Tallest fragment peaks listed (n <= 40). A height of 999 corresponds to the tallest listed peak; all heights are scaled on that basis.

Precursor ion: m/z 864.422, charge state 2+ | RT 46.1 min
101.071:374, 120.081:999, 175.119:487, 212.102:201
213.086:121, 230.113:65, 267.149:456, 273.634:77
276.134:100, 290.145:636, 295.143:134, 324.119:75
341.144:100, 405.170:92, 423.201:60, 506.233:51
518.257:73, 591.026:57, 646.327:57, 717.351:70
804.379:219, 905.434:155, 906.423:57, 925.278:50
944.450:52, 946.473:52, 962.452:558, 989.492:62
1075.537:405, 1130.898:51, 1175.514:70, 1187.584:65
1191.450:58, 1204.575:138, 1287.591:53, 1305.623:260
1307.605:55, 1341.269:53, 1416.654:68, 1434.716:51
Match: FFQTELGTSAQIDDR
Certainty: strong
Theoretical neutral mass: 1726.8162 Da; Cleavages seen: 12 of 14; Stretches of unproven order: A10-Q11
Assignments:
| m/z | ion |
|---|---|
| 101.071 | imm. Q |
| 120.081 | imm. F |
| 175.119 | y1+ |
| 212.102 | int QT-H2O |
| 230.113 | int QT |
| 267.149 | a2+ |
| 276.134 | int FQ |
| 290.145 | y2+ |
| 295.143 | b2+ |
| 405.170 | y3+ |
| 423.201 | b3+ |
| 506.233 | b4-H2O+ |
| 518.257 | y4+ |
| 717.351 | y6+ |
| 804.379 | y7+ |
| 905.434 | y8+ |
| 906.423 | b8-H2O+ |
| 944.450 | y9-H2O+ |
| 962.452 | y9+ |
| 1075.537 | y10+ |
| 1204.575 | y11+ |
| 1305.623 | y12+ |
| 1416.654 | y13-NH3+ |

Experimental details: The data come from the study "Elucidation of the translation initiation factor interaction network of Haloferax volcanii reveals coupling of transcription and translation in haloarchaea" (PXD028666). The specimen is from Haloferax volcanii. Recorded for this sample: material: cytoplasmic extract, nickel affinity eluate; extract: His6-tag co-affinity isolation, tryptic digest. The peptides result from digestion with trypsin. Recorded with HCD fragmentation (instrument: LTQ Orbitrap Velos).